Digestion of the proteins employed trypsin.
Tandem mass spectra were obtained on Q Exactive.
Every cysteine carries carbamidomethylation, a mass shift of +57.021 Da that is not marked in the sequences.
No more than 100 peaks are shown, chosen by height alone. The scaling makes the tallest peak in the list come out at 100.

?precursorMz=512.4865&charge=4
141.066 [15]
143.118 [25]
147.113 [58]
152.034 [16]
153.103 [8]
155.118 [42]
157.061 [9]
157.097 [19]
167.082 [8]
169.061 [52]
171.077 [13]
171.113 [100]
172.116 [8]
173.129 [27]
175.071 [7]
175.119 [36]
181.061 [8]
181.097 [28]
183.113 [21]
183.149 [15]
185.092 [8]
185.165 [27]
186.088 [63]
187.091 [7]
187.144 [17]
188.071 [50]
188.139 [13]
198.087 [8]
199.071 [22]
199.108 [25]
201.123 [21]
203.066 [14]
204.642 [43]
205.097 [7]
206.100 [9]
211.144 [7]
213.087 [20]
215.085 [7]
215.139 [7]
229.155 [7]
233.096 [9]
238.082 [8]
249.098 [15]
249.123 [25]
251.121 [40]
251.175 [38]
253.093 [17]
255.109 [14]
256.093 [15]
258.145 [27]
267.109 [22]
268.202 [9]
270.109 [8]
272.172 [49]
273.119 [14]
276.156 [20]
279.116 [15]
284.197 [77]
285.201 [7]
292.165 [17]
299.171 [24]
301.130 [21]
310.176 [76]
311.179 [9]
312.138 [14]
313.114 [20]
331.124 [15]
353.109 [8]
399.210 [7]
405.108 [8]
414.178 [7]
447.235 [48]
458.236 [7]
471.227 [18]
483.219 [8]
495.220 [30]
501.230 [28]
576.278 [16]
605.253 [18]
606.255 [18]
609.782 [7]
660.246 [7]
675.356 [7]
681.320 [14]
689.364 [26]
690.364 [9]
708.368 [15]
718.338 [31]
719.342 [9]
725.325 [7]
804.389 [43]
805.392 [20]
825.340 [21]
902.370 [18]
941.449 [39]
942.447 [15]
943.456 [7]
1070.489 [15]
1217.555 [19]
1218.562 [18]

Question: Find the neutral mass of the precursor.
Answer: Computed: 2045.917 Da. Method: (m/z − 1.00728) × 4.

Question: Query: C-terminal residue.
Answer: Lysine [K].

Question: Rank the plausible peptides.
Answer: {"LGQSDPTMFEHDLEHYK": "99%"}

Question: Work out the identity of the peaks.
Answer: 143.12 = a2; 147.11 = y1; 153.10 = b2-H2O; 171.11 = b2; 172.12 = b2 iso1; 255.11 = GQS-H2O internal; 273.12 = GQS internal; 292.17 = y2-H2O; 299.17 = b3; 310.18 = y2; 311.18 = y2 iso1; 313.11 = QSD-H2O internal; 331.12 = QSD internal; 414.18 = FEH internal; 447.24 = y3; 471.23 = y7 2+; 483.22 = b5-H2O; 495.22 = EHDL internal; 501.23 = b5; 576.28 = y4; 681.32 = b7-H2O; 689.36 = y5; 690.36 = y5 iso1; 725.33 = y11 2+; 804.39 = y6; 805.39 = y6 iso1; 941.45 = y7; 942.45 = y7 iso1; 943.46 = y7 iso2; 1070.49 = y8; 1217.56 = y9; 1218.56 = y9 iso1

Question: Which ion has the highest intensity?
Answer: m/z: 171.113 | Ion: b2 | Description: the first 2 residues (LG), charge 1+